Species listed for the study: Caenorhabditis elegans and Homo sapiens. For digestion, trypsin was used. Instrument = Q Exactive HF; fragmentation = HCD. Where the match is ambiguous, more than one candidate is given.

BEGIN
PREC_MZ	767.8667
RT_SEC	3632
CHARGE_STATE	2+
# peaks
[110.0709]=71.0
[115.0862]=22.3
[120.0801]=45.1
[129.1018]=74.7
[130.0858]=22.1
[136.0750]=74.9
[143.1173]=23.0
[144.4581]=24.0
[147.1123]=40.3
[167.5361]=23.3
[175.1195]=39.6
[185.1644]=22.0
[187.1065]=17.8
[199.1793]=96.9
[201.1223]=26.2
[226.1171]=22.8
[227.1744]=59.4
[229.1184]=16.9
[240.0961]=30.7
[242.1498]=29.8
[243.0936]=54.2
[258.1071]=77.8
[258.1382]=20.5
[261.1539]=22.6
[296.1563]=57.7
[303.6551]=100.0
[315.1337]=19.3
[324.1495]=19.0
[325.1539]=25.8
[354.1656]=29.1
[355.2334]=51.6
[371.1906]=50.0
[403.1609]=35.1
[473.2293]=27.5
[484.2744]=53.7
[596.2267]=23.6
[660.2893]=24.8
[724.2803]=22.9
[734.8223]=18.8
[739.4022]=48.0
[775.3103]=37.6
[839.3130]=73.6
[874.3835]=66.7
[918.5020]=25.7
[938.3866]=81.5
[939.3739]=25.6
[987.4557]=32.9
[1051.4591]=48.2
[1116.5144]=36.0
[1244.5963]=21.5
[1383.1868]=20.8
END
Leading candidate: LLQEIVDQC[Carbamidomethyl]M[Oxidation]NR
Certainty: very high, 99%
Mods: carbamidomethylation on C9 and oxidation on M10
Theoretical neutral mass: 1533.7279 Da
Intensity explained: 38%
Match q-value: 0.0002
From protein: Serine palmitoyltransferase 1 (SPTLC1, O15269)
Location: 411-422
Taxon: Homo sapiens
Precursor neutral mass: 1533.719 Da
What each peak is:
175.1195 → y1
199.1793 → a2
227.1744 → b2
355.2334 → b3
371.1906 → internal-LQE
484.2744 → b4
596.2267 → y4
660.2893 → y5-CH4SO
724.2803 → y5
775.3103 → y6-CH4SO
839.3130 → y6
874.3835 → y7-CH4SO
938.3866 → y7
1051.4591 → y8
1116.5144 → y9-CH4SO